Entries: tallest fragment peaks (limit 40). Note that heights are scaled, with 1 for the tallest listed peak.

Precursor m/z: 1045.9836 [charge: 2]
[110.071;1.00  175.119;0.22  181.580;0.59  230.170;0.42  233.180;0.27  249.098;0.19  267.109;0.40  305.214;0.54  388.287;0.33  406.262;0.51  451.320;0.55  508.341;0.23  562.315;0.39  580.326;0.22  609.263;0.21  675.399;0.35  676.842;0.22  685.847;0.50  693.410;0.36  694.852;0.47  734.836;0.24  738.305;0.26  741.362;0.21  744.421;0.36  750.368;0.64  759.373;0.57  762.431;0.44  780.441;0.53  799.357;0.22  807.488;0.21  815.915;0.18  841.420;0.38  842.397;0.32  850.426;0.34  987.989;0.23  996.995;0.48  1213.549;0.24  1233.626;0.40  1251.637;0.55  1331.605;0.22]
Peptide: (tmtpro)-TSSISPS(ph)TGEHELSAGF [about even] or (tmtpro)-TSSISPST(ph)GEHELSAGF [less likely]
Species: Mus musculus; Neutral mass: 2089.953 Da
Peaks accounted for for the leading candidate:
[110.071;1.00[imm H]  175.119;0.22[unknown]  181.580;0.59[unknown]  230.170;0.42[unknown]  233.180;0.27[unknown]  249.098;0.19[int EH-H2O]  267.109;0.40[int EH]  305.214;0.54[cleaved tag]  388.287;0.33[unknown]  406.262;0.51[b(1)]  451.320;0.55[unknown]  508.341;0.23[unknown]  562.315;0.39[b(3)-H2O]  580.326;0.22[b(3)]  609.263;0.21[unknown]  675.399;0.35[b(4)-H2O]  676.842;0.22[unknown]  685.847;0.50[b(11)-H3PO4++]  693.410;0.36[b(4)]  694.852;0.47[unknown]  734.836;0.24[b(11)++]  738.305;0.26[unknown]  741.362;0.21[unknown]  744.421;0.36[unknown]  750.368;0.64[b(12)-H3PO4++]  759.373;0.57[unknown]  762.431;0.44[b(5)-H2O]  780.441;0.53[b(5)]  799.357;0.22[b(12)++]  807.488;0.21[unknown]  815.915;0.18[unknown]  841.420;0.38[unknown]  842.397;0.32[unknown]  850.426;0.34[b(14)-H3PO4++]  987.989;0.23[unknown]  996.995;0.48[precursor-H3PO4++]  1213.549;0.24[y(12)-H3PO4]  1233.626;0.40[b(10)-H3PO4]  1251.637;0.55[unknown]  1331.605;0.22[b(10)]]

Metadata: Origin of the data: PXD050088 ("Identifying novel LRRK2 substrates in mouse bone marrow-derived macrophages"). The sample material stems from Mus musculus. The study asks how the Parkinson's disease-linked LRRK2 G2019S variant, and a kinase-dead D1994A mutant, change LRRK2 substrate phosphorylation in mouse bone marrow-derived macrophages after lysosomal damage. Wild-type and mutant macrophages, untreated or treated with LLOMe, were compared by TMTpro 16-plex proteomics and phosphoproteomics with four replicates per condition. The sample: material: bone marrow-derived macrophages. Proteins were subjected to digestion with trypsin. Spectra from Orbitrap Eclipse, fragmentation method HCD.